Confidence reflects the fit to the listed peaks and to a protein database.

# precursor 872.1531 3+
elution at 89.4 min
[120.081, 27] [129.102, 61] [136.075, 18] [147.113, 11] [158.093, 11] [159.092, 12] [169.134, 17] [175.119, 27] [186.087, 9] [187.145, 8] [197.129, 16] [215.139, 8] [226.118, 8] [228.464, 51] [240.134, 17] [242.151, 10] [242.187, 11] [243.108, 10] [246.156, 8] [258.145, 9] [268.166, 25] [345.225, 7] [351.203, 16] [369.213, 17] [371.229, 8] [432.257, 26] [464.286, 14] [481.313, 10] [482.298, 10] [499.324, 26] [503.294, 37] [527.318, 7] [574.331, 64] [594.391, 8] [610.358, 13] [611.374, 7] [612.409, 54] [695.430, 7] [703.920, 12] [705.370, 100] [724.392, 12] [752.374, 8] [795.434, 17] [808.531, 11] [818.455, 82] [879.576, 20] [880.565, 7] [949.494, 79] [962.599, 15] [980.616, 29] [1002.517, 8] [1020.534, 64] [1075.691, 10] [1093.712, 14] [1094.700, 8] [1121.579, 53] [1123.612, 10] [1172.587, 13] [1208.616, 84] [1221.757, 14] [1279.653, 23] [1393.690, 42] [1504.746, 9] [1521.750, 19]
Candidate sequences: {"LKGTVLPVATIQNASTAMLMAASVAR": "98%"}
Modifications: none | Elemental formula: C113H200N32O34S2 | Monoisotopic mass: 2613.4346 Da | Matched intensity: 79% | From protein: Zinc finger protein 687 (ZNF687, Q8N1G0) | Taxon: Homo sapiens | Observed mass: 2613.437 Da | Residues the ladder does not order: L1-K2, G3-V5, P7-V8
Peak annotations:
* 158.093 = y1-NH3
* 169.134 = internal PV-CO
* 175.119 = y1
* 186.087 = internal NA
* 187.145 = internal TI-CO
* 197.129 = internal PV
* 215.139 = internal TI
* 240.134 = internal GTV-H2O
* 242.151 = internal IQ
* 242.187 = b2
* 243.108 = internal QN
* 246.156 = y2
* 258.145 = internal GTV
* 268.166 = internal PVA
* 345.225 = y3
* 369.213 = internal PVAT
* 371.229 = internal GTVL
* 432.257 = y4
* 481.313 = b5-H2O
* 482.298 = b5-NH3
* 499.324 = b5
* 503.294 = y5
* 574.331 = y6
* 594.391 = b6-H2O
* 610.358 = internal PVATIQ
* 611.374 = b12 2+
* 612.409 = b6
* 703.920 = b14 2+
* 705.370 = y7
* 752.374 = y15-H2O 2+
* 808.531 = b8
* 818.455 = y8
* 879.576 = b9
* 949.494 = y9
* 962.599 = b10-H2O
* 980.616 = b10
* 1002.517 = y10-H2O
* 1020.534 = y10
* 1075.691 = b11-H2O
* 1093.712 = b11
* 1121.579 = y11
* 1208.616 = y12
* 1221.757 = b12
* 1279.653 = y13
* 1393.690 = y14
* 1521.750 = y15

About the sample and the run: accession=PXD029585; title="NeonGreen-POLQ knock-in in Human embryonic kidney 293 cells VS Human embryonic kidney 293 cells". Biological source: Homo sapiens. Sample details: strain: HEK-293T; material: nuclear extract; extract: mNeonGreen-Trap immunoprecipitation. The peptides come from proteins digested with trypsin. The spectra come from Orbitrap Exploris 480, and fragmentation was by HCD.